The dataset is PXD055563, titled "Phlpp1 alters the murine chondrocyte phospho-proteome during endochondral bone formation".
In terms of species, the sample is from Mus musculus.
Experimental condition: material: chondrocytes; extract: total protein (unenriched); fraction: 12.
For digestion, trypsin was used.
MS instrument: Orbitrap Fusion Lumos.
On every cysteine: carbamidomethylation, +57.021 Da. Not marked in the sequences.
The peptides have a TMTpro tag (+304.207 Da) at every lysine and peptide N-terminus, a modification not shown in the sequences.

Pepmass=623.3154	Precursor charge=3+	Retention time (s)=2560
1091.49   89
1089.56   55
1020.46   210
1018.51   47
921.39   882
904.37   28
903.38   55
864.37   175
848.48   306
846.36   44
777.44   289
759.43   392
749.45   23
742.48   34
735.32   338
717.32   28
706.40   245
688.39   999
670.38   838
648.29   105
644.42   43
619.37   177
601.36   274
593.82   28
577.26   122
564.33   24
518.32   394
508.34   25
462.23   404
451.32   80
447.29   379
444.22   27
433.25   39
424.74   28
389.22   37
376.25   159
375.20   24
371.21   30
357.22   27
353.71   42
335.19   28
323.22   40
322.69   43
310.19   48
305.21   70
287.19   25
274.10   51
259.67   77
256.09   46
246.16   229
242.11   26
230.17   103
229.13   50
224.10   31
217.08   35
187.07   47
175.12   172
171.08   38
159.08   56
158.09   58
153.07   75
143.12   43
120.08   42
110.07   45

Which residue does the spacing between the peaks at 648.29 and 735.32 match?
Gap of 87.03 observed, consistent with residue mass 87.03 for serine (S).

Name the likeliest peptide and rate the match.
AAATSAAVGESADSEAR (confidence 99%)

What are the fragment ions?
175.12  y_1 +R
246.16  y_2 +A
375.20  y_3 +E
462.23  y_4 +S
577.26  y_5 +D
648.29  y_6 +A
735.32  y_7 +S
864.37  y_8 +E
921.39  y_9 +G
1020.46  y_10 +V
1091.49  y_11 +A
376.25  b_1 +A
447.29  b_2 +A
518.32  b_3 +A
619.37  b_4 +T
706.40  b_5 +S
777.44  b_6 +A
848.48  b_7 +A
158.09  y_1-17
229.13  y_2-17
444.22  y_4-18
717.32  y_7-18
846.36  y_8-18
903.38  y_9-18
904.37  y_9-17
601.36  b_4-18
688.39  b_5-18
759.43  b_6-18
749.45  a_6
159.08  internal SA
187.07  internal GE
217.08  internal ES
256.09  internal GES-18
274.10  internal GES
305.21  whole tag

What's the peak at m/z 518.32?
The annotation at m/z 518.32 is b_3, which stands for the first 3 residues (AAA), charge 1+.